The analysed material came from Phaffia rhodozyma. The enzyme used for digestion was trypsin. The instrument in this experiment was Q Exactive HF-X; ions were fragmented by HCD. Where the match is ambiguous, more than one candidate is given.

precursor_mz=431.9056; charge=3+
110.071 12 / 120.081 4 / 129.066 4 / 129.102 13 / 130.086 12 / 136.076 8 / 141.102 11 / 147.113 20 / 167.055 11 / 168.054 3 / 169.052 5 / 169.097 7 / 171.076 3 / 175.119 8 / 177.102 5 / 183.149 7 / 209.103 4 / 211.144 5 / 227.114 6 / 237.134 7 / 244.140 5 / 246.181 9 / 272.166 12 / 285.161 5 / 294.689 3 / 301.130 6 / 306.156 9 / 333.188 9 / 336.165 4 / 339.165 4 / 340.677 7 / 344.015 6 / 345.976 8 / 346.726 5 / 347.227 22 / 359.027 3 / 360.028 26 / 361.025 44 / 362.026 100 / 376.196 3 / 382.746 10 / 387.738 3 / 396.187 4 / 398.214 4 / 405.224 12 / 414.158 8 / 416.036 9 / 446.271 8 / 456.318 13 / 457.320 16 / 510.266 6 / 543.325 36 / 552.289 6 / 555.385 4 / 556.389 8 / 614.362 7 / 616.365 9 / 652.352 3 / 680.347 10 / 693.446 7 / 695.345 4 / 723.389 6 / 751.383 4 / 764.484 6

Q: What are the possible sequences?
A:
1. SRPGPGQAPLSAR [99%]

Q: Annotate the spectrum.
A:
y1: 175.119
b2-NH3: 227.114
b2: 244.140
y5++: 272.166
y3: 333.188
b7++: 340.677
b8++: 376.196
b4: 398.214
y4: 446.271
y5: 543.325
b6: 552.289
y6: 614.362
a7: 652.352
b7: 680.347
a8: 723.389
b8: 751.383
Likely also present: PAHVPIVK (2+, m/z 430.77): y1 147.113, b2 169.097, y2 246.181, b3 306.156, b4 405.224, y4 456.318, y5 555.385